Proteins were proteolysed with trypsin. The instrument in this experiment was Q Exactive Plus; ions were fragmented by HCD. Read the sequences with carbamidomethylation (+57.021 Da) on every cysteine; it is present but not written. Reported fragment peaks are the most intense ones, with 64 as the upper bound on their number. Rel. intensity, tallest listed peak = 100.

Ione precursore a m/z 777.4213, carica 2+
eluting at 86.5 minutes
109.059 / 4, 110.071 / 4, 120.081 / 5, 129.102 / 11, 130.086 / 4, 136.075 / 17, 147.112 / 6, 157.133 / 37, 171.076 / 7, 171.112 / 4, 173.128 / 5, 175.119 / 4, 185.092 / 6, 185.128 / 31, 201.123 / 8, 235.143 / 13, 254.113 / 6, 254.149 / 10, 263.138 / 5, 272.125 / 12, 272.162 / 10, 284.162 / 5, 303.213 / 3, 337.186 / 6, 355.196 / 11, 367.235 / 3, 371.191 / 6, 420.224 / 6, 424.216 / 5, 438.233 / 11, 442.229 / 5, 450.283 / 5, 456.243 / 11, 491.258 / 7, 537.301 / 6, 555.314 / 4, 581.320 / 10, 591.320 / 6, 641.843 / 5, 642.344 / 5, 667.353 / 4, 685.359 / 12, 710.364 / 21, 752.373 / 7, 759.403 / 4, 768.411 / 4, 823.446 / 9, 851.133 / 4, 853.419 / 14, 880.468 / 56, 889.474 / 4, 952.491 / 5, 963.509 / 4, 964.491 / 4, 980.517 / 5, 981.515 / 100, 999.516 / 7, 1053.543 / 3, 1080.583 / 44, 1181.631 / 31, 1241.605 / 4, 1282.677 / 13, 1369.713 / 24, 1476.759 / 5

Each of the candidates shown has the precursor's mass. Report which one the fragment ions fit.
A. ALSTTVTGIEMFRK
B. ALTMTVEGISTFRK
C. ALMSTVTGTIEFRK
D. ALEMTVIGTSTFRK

Final answer: A, ALSTTVTGIEMFRK. In terms of matched b and y ions, the counts are 18 for A, 6 for B, 6 for C and 7 for D.

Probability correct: 99%
Assignments:
immonium F 120.081
y1-H2O 129.102
y1-NH3 130.086
y1 147.112
a2 157.133
int. GI 171.112
int. LS-CO 173.128
b2 185.128
int. LS 201.123
b3-H2O 254.149
b3 272.162
y2 303.213
b4-H2O 355.196
y3 450.283
b5-H2O 456.243
y8 2+ 491.258
b6-H2O 555.314
y4 581.320
y10 2+ 591.320
y11 2+ 641.843
y11 2+ 13C 642.344
y12 2+ 685.359
y5 710.364
precursor-H2O 2+ 768.411
y6 823.446
y7 880.468
y8-H2O 963.509
y8-NH3 964.491
y8 981.515
y9 1080.583
y10 1181.631
y11 1282.677
y12 1369.713